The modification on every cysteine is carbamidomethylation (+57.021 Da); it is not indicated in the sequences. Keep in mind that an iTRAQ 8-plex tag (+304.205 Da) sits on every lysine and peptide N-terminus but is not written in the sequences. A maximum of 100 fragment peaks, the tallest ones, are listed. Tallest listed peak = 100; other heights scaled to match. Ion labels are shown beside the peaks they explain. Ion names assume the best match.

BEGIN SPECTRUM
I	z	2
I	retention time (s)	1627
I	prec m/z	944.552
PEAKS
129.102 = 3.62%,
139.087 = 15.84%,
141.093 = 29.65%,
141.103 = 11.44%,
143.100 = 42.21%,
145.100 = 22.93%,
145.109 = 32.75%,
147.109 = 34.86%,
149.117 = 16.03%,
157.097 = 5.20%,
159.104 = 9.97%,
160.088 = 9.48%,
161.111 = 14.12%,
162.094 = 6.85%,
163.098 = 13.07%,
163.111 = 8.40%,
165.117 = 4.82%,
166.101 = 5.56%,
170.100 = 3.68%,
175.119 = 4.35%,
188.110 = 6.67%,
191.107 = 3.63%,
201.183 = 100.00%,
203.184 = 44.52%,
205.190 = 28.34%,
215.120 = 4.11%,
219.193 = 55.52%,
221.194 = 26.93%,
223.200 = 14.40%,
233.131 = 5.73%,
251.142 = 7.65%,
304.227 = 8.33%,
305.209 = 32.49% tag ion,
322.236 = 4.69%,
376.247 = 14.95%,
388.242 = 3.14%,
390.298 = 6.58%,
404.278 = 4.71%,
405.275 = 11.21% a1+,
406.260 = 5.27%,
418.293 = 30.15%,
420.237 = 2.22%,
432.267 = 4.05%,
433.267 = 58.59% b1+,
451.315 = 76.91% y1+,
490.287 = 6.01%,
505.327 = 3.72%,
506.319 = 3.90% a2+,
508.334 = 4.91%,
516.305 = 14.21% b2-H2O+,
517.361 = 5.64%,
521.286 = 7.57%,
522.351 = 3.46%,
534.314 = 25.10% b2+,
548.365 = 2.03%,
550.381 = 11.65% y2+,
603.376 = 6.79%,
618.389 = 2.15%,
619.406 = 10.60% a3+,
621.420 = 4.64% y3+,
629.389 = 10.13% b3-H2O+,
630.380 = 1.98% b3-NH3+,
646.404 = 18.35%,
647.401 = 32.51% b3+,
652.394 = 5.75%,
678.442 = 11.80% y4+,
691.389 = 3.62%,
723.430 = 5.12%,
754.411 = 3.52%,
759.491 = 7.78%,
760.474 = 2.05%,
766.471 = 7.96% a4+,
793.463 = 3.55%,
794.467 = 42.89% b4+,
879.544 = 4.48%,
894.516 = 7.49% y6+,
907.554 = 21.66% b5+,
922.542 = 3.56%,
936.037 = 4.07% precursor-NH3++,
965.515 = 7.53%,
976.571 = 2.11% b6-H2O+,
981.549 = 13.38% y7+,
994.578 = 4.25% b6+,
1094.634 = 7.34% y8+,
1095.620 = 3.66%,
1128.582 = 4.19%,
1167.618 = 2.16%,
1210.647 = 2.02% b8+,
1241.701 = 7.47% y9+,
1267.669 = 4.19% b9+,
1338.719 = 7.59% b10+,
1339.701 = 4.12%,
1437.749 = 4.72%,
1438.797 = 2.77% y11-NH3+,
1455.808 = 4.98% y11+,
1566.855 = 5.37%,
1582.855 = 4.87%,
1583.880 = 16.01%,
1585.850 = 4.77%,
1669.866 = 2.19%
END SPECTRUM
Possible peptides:
* QTLFISSEGAVK	99%
Modifications: only the fixed ones
Elemental formula: C71[13C]14H142N20[15N]2O25
Monoisotopic mass: 1887.0927 Da
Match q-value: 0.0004
Organism: Microcystis aeruginosa
Likely interfering peptide: IVEIYGPESSGK, charge 2, m/z 944.03; its peaks: 508.334 = y2+; 517.361 = b2+; 646.404 = b3+; 759.491 = b4+; 965.515 = y7+; 1128.582 = y8+

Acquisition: Derived from Microcystis aeruginosa. Cells ground in liquid nitrogen, TCA/acetone precipitation, SDT lysis, FASP trypsin digestion, 8-plex iTRAQ labelling, pooled, SCX fractionation into 15 fractions, C18 nanoLC-MS/MS (60 min) on Q Exactive, positive mode, top-10 HCD. Recorded for this sample: strain: FACHB-905; material: cells; medium: BG-11 with varied phosphorus; time: 7 days; mixed conditions: phosphorus 5.4 mg/L (2 replicates), 0.054 mg/L (3 replicates), 0 mg/L (3 replicates); fraction: SCX fraction 5. Digestion enzyme: trypsin. Setup: Q Exactive HF, HCD.